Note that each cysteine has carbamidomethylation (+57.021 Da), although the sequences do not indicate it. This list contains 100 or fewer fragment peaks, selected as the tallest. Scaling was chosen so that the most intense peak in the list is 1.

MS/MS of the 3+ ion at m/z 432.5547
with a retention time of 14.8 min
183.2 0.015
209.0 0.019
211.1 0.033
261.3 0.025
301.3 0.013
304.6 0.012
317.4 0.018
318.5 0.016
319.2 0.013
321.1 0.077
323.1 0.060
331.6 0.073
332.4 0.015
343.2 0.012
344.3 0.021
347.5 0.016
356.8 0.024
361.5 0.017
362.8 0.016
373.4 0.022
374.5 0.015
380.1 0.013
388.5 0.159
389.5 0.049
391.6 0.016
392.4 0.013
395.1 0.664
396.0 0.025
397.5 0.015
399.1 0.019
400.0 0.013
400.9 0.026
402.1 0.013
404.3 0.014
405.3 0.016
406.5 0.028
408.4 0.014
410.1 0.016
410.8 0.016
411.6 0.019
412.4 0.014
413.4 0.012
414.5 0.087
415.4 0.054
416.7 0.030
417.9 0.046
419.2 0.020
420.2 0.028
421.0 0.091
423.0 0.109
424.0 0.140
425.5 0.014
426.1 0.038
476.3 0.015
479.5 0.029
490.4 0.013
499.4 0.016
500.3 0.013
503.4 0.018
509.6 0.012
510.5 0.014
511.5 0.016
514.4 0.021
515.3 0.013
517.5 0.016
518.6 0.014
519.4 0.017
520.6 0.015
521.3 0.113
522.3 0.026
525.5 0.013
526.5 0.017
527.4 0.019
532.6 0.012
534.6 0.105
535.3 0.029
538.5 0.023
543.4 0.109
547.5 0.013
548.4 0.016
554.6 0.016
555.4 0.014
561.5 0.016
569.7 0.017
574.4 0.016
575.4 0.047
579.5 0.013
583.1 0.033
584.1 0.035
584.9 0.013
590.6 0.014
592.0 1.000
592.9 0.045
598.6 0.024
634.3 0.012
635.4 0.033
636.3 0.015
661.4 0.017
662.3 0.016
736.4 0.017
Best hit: IPQNAHNPGYGK (secure, 99%)
Molecular formula: C57H86N18O17; Monoisotopic mass: 1294.6418 Da; Mass error: +0.3 ppm; Backbone bonds with an ion: 7 of 11; Neutral mass: 1294.642 Da; Stretches of unproven order: N4-H6, G9-G11
Annotation: 211.1 b2 | 388.5 b7 2+ | 395.1 y11 3+ | 424.0 y4 | 479.5 y9 2+ | 521.3 y5 | 522.3 y5 13C | 543.4 y10 2+ | 575.4 b11 2+ | 592.0 y11 2+ | 635.4 y6 | 636.3 y6 13C

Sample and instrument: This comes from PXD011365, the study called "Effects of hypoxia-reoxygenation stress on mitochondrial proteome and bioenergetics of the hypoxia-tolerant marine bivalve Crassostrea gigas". This sample is of Magallana gigas origin. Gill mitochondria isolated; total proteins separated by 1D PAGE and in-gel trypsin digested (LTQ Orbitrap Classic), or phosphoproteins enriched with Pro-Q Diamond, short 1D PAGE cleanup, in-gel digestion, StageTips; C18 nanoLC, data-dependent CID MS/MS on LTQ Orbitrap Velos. Sample conditions: material: gill mitochondria; extract: phosphoprotein-enriched mitochondrial proteins. Proteins were digested with trypsin. How were the ions fragmented? By CID. The fragment scans are low resolution (about ±0.5 m/z).